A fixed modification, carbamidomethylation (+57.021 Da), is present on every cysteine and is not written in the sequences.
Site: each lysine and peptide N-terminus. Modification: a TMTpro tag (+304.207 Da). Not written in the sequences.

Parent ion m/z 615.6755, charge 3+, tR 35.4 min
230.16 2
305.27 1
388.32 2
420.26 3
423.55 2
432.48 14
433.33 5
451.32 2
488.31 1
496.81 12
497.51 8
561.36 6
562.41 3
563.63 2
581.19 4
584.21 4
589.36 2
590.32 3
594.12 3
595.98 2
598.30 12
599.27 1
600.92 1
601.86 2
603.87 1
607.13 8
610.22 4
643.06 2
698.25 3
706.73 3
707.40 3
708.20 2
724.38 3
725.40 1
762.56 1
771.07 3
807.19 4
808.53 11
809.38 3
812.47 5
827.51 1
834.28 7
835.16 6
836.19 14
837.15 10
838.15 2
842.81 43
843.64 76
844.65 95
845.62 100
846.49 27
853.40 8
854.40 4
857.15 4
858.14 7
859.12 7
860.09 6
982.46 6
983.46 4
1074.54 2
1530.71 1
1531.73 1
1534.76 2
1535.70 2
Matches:
1. QQYEEQQKR (almost certain, 99%)
Calculated monoisotopic mass: 1844.0038 Da
Bonds covered: 6 of 8
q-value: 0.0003
From protein: Zinc finger protein 609 (ZNF609, O15014)
Observed mass: 1844.005 Da
Order not fixed by the main ion series: Q6-K8
Peaks accounted for:
230.16 2 unknown
305.27 1 unknown
388.32 2 unknown
420.26 3 unknown
423.55 2 unknown
432.48 14 y_4 2+
433.33 5 unknown
451.32 2 unknown
488.31 1 unknown
496.81 12 y_5 2+
497.51 8 unknown
561.36 6 unknown
562.41 3 unknown
563.63 2 unknown
581.19 4 unknown
584.21 4 unknown
589.36 2 unknown
590.32 3 y_2-NH3
594.12 3 unknown
595.98 2 unknown
598.30 12 unknown
599.27 1 unknown
600.92 1 unknown
601.86 2 unknown
603.87 1 unknown
607.13 8 unknown
610.22 4 unknown
643.06 2 y_7 2+
698.25 3 unknown
706.73 3 y_8 2+
707.40 3 unknown
708.20 2 unknown
724.38 3 b_3
725.40 1 b_3 13C
762.56 1 unknown
771.07 3 unknown
807.19 4 unknown
808.53 11 unknown
809.38 3 unknown
812.47 5 unknown
827.51 1 unknown
834.28 7 unknown
835.16 6 unknown
836.19 14 b_8 2+
837.15 10 unknown
838.15 2 unknown
842.81 43 unknown
843.64 76 unknown
844.65 95 unknown
845.62 100 unknown
846.49 27 unknown
853.40 8 b_4
854.40 4 b_4 13C
857.15 4 unknown
858.14 7 unknown
859.12 7 unknown
860.09 6 unknown
982.46 6 b_5
983.46 4 b_5 13C
1074.54 2 unknown
1530.71 1 unknown
1531.73 1 unknown
1534.76 2 unknown
1535.70 2 unknown

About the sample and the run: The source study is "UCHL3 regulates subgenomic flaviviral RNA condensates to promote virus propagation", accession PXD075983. The sample was sourced from Homo sapiens. Recorded for this sample: strain: HEK293; material: streptavidin pulldown of cell lysate; extract: biotinylated proteins (BASU proximity labelling, streptavidin enrichment); mixed conditions: ZIKV sfRNA-BoxB or control RNA motif, Zika virus or mock infection. Proteolysis was carried out with trypsin. For these measurements the instrument was Q Exactive HF and fragmentation was done by CID. Low-resolution MS/MS; allow 0.5 m/z on fragment masses.